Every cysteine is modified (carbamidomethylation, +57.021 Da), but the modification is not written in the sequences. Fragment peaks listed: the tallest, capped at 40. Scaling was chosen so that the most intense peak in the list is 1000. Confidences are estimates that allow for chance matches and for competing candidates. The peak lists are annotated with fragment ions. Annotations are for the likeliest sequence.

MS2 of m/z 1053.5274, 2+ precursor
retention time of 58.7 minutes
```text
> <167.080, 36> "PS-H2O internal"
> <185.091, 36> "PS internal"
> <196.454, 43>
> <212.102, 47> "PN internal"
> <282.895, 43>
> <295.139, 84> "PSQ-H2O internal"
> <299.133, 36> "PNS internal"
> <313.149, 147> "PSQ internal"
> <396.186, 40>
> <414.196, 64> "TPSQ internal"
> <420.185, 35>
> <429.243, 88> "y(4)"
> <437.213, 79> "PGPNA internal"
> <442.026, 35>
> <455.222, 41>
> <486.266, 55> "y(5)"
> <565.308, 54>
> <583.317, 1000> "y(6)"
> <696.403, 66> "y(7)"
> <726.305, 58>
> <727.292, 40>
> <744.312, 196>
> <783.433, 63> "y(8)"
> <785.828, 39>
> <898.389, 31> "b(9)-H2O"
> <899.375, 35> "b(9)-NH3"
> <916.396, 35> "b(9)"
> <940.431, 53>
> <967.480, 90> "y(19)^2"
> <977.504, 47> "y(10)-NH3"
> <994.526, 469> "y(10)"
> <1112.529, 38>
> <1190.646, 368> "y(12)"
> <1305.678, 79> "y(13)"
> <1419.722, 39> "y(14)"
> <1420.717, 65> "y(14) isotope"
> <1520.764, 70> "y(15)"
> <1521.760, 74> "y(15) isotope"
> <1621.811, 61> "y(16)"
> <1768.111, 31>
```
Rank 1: ATPSQTTNDPVPNSLPGPNAK
Confidence in the match: high
Mods: none
Molecular formula: C89H144N26O33
Theoretical neutral mass: 2105.0389 Da
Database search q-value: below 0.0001
Precursor neutral mass: 2105.040 Da
Order not fixed by the main ion series: A1-T2, P3-Q5, P10-V11, P12-N13, P18-K21

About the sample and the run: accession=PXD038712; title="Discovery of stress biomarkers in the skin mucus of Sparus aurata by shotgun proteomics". The specimen is from Sparus aurata. The peptides result from digestion with trypsin. The measurements were made on Q Exactive.